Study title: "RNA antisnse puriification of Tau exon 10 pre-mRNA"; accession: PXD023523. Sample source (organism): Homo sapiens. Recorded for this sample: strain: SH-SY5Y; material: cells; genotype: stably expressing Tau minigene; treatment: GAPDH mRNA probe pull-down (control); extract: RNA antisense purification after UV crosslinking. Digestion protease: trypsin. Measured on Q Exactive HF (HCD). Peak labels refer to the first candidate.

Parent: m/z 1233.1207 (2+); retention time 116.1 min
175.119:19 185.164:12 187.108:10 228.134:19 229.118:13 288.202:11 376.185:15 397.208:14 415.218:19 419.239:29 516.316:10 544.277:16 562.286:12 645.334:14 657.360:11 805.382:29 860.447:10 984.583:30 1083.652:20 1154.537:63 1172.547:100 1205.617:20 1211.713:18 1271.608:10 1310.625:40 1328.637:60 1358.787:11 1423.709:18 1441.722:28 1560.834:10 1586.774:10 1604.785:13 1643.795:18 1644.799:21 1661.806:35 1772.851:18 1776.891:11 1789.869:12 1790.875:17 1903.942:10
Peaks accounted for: 805.382 y7, 1205.617 y11, 1643.795 b16-NH3, 1644.799 b16-NH3 M+1
Likeliest peptide: LTSGTTEANAWKSTLVGHDTFTK (low)
Measured neutral mass: 2464.227 Da